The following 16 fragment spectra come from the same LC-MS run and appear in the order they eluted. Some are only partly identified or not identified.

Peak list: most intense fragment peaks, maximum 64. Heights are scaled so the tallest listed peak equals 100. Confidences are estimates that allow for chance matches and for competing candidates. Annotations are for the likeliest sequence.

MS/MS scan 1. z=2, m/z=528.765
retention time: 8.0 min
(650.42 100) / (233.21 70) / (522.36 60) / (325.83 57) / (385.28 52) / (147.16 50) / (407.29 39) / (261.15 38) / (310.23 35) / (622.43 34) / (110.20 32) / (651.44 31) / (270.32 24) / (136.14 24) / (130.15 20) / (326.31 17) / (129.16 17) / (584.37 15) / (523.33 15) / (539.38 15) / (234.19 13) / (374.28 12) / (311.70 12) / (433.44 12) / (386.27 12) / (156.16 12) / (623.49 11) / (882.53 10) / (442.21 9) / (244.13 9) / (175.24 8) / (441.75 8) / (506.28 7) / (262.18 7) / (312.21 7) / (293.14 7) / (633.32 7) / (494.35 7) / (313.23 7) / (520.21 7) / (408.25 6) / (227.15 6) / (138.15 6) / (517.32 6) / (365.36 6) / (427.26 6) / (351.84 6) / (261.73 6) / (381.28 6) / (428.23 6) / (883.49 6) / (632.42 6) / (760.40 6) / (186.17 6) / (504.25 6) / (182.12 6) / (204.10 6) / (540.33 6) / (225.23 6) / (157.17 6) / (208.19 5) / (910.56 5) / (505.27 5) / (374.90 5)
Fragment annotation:
ion	m/z
y1 +Q	147.16
y2 +Y	310.23
y3 +P	407.29
b2 +RL	270.32
b3 +D	385.28
b4 +H	522.36
b5 +Q	650.42
b5++	325.83
b6++ +P	374.28
b7 +Y	910.56
y1-NH3	130.15
y2-NH3	293.14
y4-H2O	517.32
y7-H2O++	441.75
b4-H2O	504.25
b5-H2O	632.42
b5-NH3	633.32
a4	494.35
a1 or y1-H2O	129.16
y7-H2O or a7	882.53
Imm-H	110.20
Imm-Y	136.14
b3 13C	386.27
y3 13C	408.25
b4 13C	523.33
b5 13C	651.44
Best hit: RLDHQPYQ (very high)
Formula: C46H69N15O14; Intensity explained: 61%; Termini: one end was not made by the enzyme

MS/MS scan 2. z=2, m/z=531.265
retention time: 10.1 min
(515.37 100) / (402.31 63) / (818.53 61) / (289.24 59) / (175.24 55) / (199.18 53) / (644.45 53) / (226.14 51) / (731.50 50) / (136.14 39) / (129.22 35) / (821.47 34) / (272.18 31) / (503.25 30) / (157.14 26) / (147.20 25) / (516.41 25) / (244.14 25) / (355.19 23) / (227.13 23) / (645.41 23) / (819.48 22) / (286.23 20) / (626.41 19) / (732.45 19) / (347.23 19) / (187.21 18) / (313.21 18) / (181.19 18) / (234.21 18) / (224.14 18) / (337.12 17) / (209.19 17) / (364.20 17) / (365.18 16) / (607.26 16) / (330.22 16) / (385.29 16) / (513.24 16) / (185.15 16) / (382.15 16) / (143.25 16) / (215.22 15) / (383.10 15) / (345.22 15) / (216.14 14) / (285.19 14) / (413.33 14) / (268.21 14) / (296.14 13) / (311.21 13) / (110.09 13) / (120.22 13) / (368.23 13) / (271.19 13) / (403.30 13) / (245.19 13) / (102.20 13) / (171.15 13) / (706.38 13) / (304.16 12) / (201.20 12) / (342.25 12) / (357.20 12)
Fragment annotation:
ion	m/z
y1 +R	175.24
y2 +N	289.24
y3 +I	402.31
y4 +L	515.37
y5 +E	644.45
y6 +S	731.50
y7 +S	818.53
b2 +EN	244.14
y1-H2O	157.14
y2-H2O	271.19
y2-NH3	272.18
y3-NH3	385.29
y5-H2O	626.41
b2-H2O	226.14
b3-H2O	313.21
a1	102.20
y3 13C	403.30
y4 13C	516.41
y5 13C	645.41
y6 13C	732.45
y7 13C	819.48
Best hit: ENSSELINR (very high)
Formula: C42H72N14O18; Intensity explained: 49%

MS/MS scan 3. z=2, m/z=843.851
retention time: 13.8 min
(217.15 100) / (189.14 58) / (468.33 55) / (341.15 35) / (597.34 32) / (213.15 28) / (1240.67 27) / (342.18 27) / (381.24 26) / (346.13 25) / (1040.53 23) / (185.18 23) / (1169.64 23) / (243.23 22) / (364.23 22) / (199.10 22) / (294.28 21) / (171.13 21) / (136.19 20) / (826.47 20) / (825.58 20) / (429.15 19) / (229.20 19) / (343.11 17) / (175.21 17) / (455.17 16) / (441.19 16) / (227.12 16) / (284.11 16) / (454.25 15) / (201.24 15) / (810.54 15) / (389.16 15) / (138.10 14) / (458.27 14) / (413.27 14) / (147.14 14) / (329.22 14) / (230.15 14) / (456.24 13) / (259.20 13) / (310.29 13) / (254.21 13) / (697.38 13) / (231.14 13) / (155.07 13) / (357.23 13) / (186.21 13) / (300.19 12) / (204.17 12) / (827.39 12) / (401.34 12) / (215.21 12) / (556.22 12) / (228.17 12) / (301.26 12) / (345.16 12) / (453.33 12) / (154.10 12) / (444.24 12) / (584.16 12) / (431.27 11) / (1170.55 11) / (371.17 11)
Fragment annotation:
ion	m/z
y1 +K	147.14
y2 +F	294.28
y3 +S	381.24
y4 +S	468.33
y5 +E	597.34
y7 +NV	810.54
y9 +DN(deam)	1040.53
y10 +E	1169.64
y11 +A	1240.67
b2 +SE	217.15
b3 +E	346.13
y3-NH3	364.23
b2-H2O	199.10
b4-H2O	429.15
a2	189.14
y10 13C	1170.55
Best hit: SEETAEDN(deam)NVESSFK (high); alternatively SEETAEDNN(deam)VESSFK (very low)
The fragments leave the site open.
Formula: C68H103N17O33; Intensity explained: 40%

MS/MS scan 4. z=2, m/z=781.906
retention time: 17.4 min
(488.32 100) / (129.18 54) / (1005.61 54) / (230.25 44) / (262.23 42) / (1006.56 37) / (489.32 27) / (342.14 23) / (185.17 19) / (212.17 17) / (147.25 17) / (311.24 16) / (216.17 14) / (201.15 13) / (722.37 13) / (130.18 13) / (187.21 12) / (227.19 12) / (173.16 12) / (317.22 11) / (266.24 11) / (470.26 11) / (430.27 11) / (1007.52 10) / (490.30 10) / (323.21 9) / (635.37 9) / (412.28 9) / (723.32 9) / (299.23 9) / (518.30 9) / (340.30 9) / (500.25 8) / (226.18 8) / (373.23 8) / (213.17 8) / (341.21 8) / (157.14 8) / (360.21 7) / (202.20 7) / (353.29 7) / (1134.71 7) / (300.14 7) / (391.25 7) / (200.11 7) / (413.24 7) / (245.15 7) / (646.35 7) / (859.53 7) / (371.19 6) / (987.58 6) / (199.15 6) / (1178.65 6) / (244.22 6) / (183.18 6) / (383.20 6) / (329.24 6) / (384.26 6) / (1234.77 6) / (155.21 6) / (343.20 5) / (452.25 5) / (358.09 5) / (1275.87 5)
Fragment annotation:
ion	m/z
y1 +K	147.25
y2 +D	262.23
y3 +E	391.25
y4 +P	488.32
y5 +F	635.37
y6 +S	722.37
y9 +PSV	1005.61
y11 +TK	1234.77
b2 +IS	201.15
b3 +Q	329.24
b4 +T	430.27
y1-H2O	129.18
y2-H2O	244.22
y2-NH3	245.15
y3-H2O	373.23
y4-H2O	470.26
y9-H2O	987.58
b2-H2O	183.18
b3-H2O	311.24
b4-H2O	412.28
a2	173.16
y4 13C	489.32
y9 13C	1006.56
Best hit: ISQTKPSVSFPEDK (very high)
Formula: C69H111N17O24; Intensity explained: 54%; Termini: one end was not made by the enzyme

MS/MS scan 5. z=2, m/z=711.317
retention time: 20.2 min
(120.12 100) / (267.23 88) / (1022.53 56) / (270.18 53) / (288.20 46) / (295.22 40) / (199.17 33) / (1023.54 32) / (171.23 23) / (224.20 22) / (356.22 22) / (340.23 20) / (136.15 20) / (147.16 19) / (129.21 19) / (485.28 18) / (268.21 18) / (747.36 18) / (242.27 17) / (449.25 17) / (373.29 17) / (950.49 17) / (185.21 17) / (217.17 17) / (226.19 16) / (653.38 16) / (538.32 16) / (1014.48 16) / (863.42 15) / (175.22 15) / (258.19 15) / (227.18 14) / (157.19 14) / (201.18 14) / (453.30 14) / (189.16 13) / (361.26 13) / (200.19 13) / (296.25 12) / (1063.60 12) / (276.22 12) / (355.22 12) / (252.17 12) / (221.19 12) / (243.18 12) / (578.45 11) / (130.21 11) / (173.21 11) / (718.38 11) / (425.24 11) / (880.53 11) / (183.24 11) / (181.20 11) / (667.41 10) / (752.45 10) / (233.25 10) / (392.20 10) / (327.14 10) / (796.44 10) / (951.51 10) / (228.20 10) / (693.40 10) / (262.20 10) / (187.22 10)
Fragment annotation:
ion	m/z
y1 +K	147.16
y4 +SNT	449.25
y5 +E	578.45
y6 +D	693.40
y9 +SSM(ox)	1014.48
b2 +FF	295.22
y1-H2O	129.21
a2	267.23
Best hit: FFLSSM(ox)DESNTK (moderate)

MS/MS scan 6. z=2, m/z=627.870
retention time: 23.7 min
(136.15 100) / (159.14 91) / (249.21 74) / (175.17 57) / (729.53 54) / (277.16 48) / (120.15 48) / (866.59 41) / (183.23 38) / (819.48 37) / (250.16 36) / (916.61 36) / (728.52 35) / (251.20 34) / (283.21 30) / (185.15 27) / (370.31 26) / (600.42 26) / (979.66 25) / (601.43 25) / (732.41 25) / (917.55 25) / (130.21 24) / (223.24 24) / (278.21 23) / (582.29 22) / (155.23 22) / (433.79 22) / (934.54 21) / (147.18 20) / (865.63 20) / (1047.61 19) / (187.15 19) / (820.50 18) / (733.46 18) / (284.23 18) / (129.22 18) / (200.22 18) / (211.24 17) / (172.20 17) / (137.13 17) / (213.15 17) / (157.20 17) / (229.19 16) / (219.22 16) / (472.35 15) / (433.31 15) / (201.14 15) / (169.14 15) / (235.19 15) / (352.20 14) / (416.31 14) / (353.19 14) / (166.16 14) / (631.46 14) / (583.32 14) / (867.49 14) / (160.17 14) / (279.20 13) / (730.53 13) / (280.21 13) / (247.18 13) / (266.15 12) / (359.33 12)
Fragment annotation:
ion	m/z
y1 +R	175.17
y3 +LA	359.33
y4 +L	472.35
y5 +Q	600.42
y6 +Q	728.52
y7 +H	865.63
y7++	433.31
b2 +LY	277.16
y1-H2O	157.20
y2-NH3	229.19
a2	249.21
Imm-Y	136.15
Best hit: LYLHQQLLAR (very high)
Formula: C58H95N17O14; Intensity explained: 27%; Termini: one end was not made by the enzyme

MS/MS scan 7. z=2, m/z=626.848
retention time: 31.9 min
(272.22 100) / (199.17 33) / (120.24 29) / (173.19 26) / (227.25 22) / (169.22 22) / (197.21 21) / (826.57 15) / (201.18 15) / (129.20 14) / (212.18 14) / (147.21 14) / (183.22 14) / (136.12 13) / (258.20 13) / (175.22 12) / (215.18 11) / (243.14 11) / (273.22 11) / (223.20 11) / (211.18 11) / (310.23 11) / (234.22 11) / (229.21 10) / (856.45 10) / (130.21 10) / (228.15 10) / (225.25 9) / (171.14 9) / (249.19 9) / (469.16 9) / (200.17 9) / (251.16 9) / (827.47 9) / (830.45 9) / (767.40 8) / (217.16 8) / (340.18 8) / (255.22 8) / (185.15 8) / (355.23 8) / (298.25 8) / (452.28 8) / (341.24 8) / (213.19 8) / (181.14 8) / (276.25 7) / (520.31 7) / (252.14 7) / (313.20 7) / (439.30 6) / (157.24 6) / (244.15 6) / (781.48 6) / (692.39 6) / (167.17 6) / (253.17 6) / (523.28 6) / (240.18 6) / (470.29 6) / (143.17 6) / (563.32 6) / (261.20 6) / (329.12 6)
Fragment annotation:
ion	m/z
y1 +R	175.22
y2 +P	272.22
y7	856.45
b2 +SI	201.18
b3 +P	298.25
b7	767.40
y1-H2O	157.24
y2-NH3	255.22
b2-H2O	183.22
a2	173.19
Best hit: SIPVLEQVDPR (high)
Formula: C55H93N15O18; Intensity explained: 27%; Termini: one end was not made by the enzyme

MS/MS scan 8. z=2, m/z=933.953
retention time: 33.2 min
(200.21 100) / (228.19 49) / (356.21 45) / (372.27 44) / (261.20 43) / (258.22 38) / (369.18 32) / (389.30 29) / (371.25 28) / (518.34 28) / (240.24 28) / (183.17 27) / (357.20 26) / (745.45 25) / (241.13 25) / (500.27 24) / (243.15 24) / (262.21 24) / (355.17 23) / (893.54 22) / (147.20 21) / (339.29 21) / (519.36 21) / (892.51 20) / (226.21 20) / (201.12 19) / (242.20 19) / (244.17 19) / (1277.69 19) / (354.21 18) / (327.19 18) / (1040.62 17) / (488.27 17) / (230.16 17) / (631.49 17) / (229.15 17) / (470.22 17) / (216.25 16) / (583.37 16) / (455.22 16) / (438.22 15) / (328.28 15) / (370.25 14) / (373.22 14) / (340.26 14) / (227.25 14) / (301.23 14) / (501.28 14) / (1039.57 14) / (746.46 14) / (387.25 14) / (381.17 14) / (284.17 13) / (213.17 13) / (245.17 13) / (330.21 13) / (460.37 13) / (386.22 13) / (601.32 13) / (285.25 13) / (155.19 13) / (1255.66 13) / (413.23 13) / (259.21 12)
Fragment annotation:
ion	m/z
y1 +K	147.20
y2 +N	261.20
y3 +Q	389.30
y4 +E	518.34
y5 +L	631.49
y6 +N	745.45
y7 +F	892.51
y8 +F	1039.57
b2 +NL	228.19
b3 +Q	356.21
y2-H2O	243.15
y3-H2O	371.25
y3-NH3	372.27
y4-H2O	500.27
b3-NH3	339.29
a2	200.21
y3-NH3 13C	373.22
y6 13C	746.46
Best hit: NLQEQSQFFNLEQNK (very high)
Formula: C81H123N23O28; Intensity explained: 41%; Termini: one end was not made by the enzyme

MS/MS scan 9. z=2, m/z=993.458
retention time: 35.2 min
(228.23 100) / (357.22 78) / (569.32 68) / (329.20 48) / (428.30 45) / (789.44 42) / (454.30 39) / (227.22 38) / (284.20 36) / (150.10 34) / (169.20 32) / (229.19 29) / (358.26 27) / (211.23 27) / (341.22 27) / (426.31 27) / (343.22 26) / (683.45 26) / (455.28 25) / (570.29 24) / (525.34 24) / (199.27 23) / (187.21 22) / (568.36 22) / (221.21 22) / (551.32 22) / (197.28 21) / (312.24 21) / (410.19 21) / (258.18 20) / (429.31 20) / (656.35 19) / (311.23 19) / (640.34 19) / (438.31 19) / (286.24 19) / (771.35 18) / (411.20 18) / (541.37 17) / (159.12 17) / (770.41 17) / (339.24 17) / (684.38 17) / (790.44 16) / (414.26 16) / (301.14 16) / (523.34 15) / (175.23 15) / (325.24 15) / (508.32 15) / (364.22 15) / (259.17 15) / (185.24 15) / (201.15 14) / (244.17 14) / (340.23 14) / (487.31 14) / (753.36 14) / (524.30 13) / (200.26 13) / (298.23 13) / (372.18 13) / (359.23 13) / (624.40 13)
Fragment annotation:
ion	m/z
y1 +M	150.10
y2 +A	221.21
y8	789.44
b2 +VQ	228.23
b3 +E	357.22
b4 +A	428.30
b5 +P	525.34
b6 +V	624.40
b2-NH3	211.23
b3-H2O	339.24
b4-H2O	410.19
b5-NH3	508.32
a3	329.20
a7	683.45
b3 13C	358.26
y8 13C	790.44
Best hit: VQEAPVSGNLDSPEGGLDAM (high)
Formula: C82H132N22O33S; Intensity explained: 36%; Termini: one end was not made by the enzyme

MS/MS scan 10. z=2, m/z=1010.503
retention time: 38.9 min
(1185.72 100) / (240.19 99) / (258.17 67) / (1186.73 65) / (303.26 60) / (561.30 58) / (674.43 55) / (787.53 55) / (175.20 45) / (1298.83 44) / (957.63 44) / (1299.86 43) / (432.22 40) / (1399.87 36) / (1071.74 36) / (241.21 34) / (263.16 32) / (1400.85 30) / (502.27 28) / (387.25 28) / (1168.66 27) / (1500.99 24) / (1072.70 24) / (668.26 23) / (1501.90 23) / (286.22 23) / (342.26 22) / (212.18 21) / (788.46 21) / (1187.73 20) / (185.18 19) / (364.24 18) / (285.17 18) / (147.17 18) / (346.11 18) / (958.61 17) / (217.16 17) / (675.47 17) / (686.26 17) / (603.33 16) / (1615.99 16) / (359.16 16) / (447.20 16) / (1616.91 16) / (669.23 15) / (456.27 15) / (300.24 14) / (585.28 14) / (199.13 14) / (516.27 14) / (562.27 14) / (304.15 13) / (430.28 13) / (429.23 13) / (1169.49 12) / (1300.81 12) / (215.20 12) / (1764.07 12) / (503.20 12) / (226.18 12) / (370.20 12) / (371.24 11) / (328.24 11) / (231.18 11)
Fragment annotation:
ion	m/z
y1 +R	175.20
y2 +Q	303.26
y3 +E	432.22
y4 +E	561.30
y5 +L	674.43
y6 +L	787.53
y8 +GL	957.63
y9 +N	1071.74
y10 +N	1185.72
y11 +I	1298.83
y12 +T	1399.87
y13 +T	1500.99
y14 +D	1615.99
b2 +EQ	258.17
y2-H2O	285.17
y2-NH3	286.22
y10-NH3	1168.66
b2-H2O	240.19
b3-H2O	387.25
b4-H2O	502.27
b5-H2O	603.33
y4 13C	562.27
y5 13C	675.47
y6 13C	788.46
y8 13C	958.61
y9 13C	1072.70
y10-NH3 13C	1169.49
y10 13C	1186.73
y11 13C	1299.86
y12 13C	1400.85
y13 13C	1501.90
y14 13C	1616.91
Best hit: EQFDTTINNGLLLEEQR (very high)
Formula: C86H138N24O32; Intensity explained: 70%; Termini: one end was not made by the enzyme

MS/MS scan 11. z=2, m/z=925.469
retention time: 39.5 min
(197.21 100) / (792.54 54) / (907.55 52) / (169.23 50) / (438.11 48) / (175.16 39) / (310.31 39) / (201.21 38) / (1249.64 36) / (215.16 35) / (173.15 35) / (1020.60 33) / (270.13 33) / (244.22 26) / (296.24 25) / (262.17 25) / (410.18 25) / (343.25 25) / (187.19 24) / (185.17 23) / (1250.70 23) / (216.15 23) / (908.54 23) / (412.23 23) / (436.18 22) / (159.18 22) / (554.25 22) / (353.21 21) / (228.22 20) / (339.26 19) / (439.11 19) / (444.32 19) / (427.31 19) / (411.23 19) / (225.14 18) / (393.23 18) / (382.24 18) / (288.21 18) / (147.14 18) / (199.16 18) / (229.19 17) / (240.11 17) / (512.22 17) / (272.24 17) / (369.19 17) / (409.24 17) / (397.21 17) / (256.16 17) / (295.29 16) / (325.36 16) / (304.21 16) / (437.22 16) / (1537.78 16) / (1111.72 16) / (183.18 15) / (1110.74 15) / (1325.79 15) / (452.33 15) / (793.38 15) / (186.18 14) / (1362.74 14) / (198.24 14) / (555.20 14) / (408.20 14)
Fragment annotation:
ion	m/z
y1 +R	175.16
y2 +E	304.21
y6	792.54
y7 +N(deam)	907.55
y8 +I	1020.60
y10 +ND	1249.64
y11 +I	1362.74
b2 +IT	215.16
b2-H2O	197.21
b3-H2O	296.24
a2	187.19
y6 13C	793.38
y7 13C	908.54
y10 13C	1250.70
Best hit: ITVSSINDIN(deam)NFNLER (low); alternatively ITVSSINDINN(deam)FNLER (very low); alternatively ITVSSINDINNFN(deam)LER (very low)
The fragments leave the site open.

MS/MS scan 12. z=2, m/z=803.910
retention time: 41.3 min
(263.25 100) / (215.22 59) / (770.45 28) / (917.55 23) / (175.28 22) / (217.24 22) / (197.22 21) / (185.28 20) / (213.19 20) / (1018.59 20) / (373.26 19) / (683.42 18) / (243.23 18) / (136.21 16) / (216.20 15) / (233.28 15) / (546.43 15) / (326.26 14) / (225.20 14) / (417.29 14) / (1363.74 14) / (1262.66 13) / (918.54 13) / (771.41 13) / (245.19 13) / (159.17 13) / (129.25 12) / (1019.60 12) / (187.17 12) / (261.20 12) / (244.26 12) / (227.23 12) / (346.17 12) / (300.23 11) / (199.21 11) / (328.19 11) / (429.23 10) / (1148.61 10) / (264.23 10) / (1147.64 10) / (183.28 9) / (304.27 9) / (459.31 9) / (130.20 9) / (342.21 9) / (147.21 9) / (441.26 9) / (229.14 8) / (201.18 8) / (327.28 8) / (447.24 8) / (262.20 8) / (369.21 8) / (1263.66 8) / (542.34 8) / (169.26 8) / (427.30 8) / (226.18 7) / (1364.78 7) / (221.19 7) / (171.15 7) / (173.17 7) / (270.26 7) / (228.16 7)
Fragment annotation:
ion	m/z
y2 +PF	263.25
b2 +IV	213.19
b3 +L	326.26
b4 +T	427.30
y2-H2O	245.19
a2	185.28
Best hit: IVLTGGVENM(ox)SQVPF (very low); alternatively KNGEEVIAAGGRYDK (very low)
More than one peptide fits the precursor and some of the fragments.

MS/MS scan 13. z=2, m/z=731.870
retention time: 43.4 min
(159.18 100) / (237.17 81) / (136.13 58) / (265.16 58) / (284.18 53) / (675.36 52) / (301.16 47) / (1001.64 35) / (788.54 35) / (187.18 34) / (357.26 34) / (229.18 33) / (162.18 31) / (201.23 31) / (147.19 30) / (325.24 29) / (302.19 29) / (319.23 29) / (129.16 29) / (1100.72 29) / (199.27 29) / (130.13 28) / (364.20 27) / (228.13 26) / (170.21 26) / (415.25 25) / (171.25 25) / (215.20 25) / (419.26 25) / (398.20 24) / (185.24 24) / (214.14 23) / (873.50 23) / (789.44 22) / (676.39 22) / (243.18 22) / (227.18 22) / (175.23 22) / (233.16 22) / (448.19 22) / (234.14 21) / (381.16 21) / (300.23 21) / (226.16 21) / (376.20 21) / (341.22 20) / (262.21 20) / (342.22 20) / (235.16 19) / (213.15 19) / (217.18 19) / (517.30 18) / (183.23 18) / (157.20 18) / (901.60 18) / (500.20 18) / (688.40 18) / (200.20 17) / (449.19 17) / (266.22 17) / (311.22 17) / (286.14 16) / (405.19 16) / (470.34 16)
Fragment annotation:
ion	m/z
y1 +K	147.19
y2 +D	262.21
y3 +G	319.23
y4 +E	448.19
y8	788.54
y9 +I	901.60
b2 +WN	301.16
b3 +N	415.25
y1-H2O	129.16
b2-NH3	284.18
b3-NH3	398.20
y7 or b5	675.36
y8 13C	789.44
Best hit: WNNFIIGGLEGDK (very high)
Formula: C67H99N17O20; Intensity explained: 23%; Termini: one end was not made by the enzyme

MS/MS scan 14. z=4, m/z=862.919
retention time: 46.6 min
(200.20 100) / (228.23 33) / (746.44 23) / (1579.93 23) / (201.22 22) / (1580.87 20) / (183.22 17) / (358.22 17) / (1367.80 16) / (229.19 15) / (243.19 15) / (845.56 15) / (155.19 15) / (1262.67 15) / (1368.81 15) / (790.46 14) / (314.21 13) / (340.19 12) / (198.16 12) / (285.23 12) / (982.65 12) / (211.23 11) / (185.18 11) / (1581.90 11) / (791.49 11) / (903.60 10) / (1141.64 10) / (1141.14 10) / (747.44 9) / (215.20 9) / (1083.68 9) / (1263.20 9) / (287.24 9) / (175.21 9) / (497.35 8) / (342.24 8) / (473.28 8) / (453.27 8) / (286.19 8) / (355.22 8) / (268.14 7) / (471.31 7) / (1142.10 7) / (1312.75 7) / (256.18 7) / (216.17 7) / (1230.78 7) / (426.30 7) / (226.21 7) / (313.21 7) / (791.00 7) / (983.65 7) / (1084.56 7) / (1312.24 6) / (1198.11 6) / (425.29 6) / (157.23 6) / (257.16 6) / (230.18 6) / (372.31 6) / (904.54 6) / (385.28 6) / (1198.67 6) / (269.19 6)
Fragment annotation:
ion	m/z
y1 +R	175.21
y4 +LNA	473.28
y7 +SGE	746.44
y8 +V	845.56
y9 +H	982.65
y10 +T	1083.68
y11 +F	1230.78
y12 +H	1367.80
y14 +PD	1579.93
y14++	790.46
y20++	1141.14
b2 +NI	228.23
b3 +G	285.23
b4 +S	372.31
y1-H2O	157.23
y3-H2O	342.24
b2-NH3	211.23
b3-NH3	268.14
b4-NH3	355.22
b5-H2O	425.29
b5-NH3	426.30
b6-NH3	497.35
a2	200.20
y7 13C	747.44
y9 13C	983.65
y10 13C	1084.56
y12 13C	1368.81
y14 13C	1580.87
Best hit: NIGSAAALEVEITDNSFHPDHFTHVSGELNAR (high)
Formula: C149H226N44O51; Intensity explained: 54%; Termini: one end was not made by the enzyme

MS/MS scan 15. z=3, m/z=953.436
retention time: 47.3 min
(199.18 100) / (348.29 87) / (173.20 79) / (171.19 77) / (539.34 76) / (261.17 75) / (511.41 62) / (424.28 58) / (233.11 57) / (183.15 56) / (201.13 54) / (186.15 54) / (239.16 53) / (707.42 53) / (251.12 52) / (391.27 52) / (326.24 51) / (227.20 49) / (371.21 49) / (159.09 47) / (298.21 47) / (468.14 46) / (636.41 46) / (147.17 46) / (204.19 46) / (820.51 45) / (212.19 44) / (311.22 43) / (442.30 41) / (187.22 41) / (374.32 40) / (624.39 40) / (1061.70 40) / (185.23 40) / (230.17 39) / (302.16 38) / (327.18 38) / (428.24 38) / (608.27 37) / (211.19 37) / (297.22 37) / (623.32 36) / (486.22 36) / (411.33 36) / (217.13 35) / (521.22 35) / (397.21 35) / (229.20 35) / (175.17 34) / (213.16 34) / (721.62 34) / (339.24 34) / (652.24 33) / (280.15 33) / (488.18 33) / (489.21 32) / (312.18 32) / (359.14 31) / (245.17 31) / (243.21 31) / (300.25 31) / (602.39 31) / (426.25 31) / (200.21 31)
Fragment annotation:
ion	m/z
y1 +K	147.17
y2 +N	261.17
y3 +I	374.32
y5 +LD	602.39
y9	1061.70
b2 +TH	239.16
b3 +S	326.24
b6 +PTV	623.32
a2	211.19
a3	298.21
Best hit: THSPTVFN(deam)GEADNFYDPNFTLDINK as its M+1 isotope (low); alternatively THSPTVFNGEADN(deam)FYDPNFTLDINK as its M+1 isotope (very low)

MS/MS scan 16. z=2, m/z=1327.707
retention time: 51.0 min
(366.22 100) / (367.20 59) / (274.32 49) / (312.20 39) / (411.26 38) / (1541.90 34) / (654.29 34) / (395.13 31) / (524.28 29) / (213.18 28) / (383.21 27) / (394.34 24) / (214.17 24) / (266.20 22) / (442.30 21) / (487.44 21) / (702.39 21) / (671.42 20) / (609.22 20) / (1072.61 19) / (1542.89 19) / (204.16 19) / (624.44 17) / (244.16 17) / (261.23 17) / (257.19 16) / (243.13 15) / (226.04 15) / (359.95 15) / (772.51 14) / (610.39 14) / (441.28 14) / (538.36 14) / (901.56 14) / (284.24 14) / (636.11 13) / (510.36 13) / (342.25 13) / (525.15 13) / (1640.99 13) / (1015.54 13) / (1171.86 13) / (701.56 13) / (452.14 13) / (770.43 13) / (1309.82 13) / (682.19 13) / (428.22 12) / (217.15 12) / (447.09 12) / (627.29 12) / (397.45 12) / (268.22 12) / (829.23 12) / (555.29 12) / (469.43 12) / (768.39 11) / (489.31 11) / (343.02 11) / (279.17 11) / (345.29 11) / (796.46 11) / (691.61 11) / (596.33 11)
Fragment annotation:
ion	m/z
y4	487.44
y6 +VD	701.56
y7 +A	772.51
y8 +E	901.56
y9 +N	1015.54
y10 +G	1072.61
y15	1541.90
y16 +V	1640.99
b2 +VN	214.17
b5 +EPD	555.29
b6 +V	654.29
y3-NH3	342.25
y4-H2O	469.43
b5-NH3	538.36
y15 13C	1542.89
Best hit: VNEPDVVLFVGEALVGNEAVDQLVK as its M+1 isotope (very high)
Formula: C119H193N29O39; Intensity explained: 22%

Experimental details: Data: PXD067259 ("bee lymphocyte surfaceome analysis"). The sample comes from Apis mellifera. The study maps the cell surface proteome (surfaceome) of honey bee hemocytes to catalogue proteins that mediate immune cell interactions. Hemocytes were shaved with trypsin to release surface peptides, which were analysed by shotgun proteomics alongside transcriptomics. The proteins were cleaved with trypsin. Precursors were fragmented using HCD; instrument: Orbitrap Exploris 240. Low-resolution MS/MS; allow 0.5 m/z on fragment masses.